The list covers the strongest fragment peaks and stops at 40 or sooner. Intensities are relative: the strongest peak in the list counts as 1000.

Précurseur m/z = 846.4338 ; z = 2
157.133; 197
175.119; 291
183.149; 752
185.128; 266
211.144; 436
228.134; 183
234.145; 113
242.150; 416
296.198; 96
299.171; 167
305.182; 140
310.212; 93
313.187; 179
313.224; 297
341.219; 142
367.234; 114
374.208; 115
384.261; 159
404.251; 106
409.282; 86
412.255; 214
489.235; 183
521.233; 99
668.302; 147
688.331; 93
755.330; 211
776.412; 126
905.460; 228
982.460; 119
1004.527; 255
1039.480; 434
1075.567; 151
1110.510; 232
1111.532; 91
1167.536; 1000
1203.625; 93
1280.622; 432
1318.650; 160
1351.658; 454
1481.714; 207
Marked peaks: y1 +R 175.119, y5 521.233, y6 +F 668.302, y7 +S 755.330, y9 +NL 982.460, y10 +G 1039.480, y11 +A 1110.510, y12 +G 1167.536, y13 +L 1280.622, y14 +A 1351.658, b2 +AL 185.128, b3 +G 242.150, b4 +V 341.219, b5 +A 412.255, a2 157.133, a4 313.224, a5 384.261, NL internal 228.134, LGAG internal 299.171, ALGA internal 313.187
Best hit: ALGVALGAGNLSFGSSDR, probability 90%
Formula: C72H118N22O25; Monoisotopic mass: 1690.8638 Da; Intensity explained: 61%; Bond coverage: 12 of 17; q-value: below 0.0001; Organism: Ruegeria pomeroyi; Order taken from the database: A1-L2, N10-L11, G14-D17

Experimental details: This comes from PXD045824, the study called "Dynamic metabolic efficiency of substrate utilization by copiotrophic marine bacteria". Species listed for the study: Alteromonas macleodii and Ruegeria pomeroyi DSS-3. Sample details: strain: DSS-3; material: cells; medium: acetate. The proteins were cleaved with trypsin. Data acquired on Orbitrap Fusion.